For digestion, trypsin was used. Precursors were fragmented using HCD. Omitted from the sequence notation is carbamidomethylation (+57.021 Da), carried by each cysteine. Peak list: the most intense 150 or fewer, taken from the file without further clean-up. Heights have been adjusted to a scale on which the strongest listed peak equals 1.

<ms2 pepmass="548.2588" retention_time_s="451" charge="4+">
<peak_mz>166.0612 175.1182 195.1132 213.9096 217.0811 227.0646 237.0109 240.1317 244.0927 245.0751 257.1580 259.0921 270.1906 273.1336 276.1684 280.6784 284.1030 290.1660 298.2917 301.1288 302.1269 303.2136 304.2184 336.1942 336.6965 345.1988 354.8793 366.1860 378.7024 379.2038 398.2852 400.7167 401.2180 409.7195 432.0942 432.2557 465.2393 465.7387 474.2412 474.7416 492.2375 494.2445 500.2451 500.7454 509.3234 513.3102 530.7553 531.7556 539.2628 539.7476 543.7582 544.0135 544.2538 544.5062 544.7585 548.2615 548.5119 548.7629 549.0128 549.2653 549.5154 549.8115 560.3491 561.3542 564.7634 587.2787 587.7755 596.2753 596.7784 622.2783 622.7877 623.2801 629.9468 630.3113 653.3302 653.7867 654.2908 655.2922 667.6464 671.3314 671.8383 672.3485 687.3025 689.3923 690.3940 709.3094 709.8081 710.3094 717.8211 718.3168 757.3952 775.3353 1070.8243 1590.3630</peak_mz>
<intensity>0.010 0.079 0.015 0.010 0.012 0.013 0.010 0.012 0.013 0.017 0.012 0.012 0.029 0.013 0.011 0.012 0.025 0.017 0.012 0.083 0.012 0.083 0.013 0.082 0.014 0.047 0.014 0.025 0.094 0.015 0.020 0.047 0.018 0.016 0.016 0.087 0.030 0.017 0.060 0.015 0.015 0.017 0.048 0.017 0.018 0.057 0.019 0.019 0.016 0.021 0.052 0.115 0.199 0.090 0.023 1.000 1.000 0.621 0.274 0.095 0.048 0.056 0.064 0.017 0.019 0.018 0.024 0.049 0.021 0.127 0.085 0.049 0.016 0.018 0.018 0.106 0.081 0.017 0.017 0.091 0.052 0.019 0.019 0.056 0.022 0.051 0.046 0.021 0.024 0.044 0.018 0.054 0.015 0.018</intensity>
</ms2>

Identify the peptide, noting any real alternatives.
RLKDQDQDEDEEEKEKR 0.90

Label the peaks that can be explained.
- p++++, 548.2615
- p++++ isotope, 548.5119
- p++++ 2nd isotope, 548.7629
- p++++ 3rd isotope, 549.0128
- b10++, 622.2783
- p-H2O++++ isotope, 544.0135
- y10++, 653.7867
- b6++, 378.7024
- y3, 432.2557
- y2, 303.2136
- y5-H2O++, 336.1942
- y10++ isotope, 654.2908
- y1, 175.1182
- y4, 560.3491
- y7++, 474.2412
- b4, 513.3102
- y5, 689.3923
- y12++, 775.3353
- p-H2O++++, 543.7582
- y11-NH3++, 709.3094
- y9++, 596.2753
- b8++, 500.2451
- y6-H2O++, 400.7167
- y5++, 345.1988
- y11-NH3++ isotope, 709.8081
- y7-H2O++, 465.2393
- b2, 270.1906
- y11++, 717.8211
- y5 isotope, 690.3940
- y11-NH3++ 2nd isotope, 710.3094
- y9++ isotope, 596.7784
- b3, 398.2852
- b9++, 564.7634
- y8++, 531.7556
- y6-H2O++ isotope, 401.2180
- internal DE, 245.0751
- y7-H2O++ isotope, 465.7387
- y4 isotope, 561.3542
- b8++ isotope, 500.7454
- y6++, 409.7195
- b15+++, 629.9468
- b6++ isotope, 379.2038
- y7++ isotope, 474.7416
- y5-H2O++ isotope, 336.6965
- y2 isotope, 304.2184
- internal DE-H2O, 227.0646
- internal DQ, 244.0927
- b4++, 257.1580
- internal EE, 259.0921
- internal DE-CO, 217.0811
- y4++, 280.6784

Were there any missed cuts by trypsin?
Total missed: 4 (after R1, K3, K14 and K16).

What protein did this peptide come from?
General transcription factor IIF subunit 1 (GTF2F1, P35269), residues 181 to 197.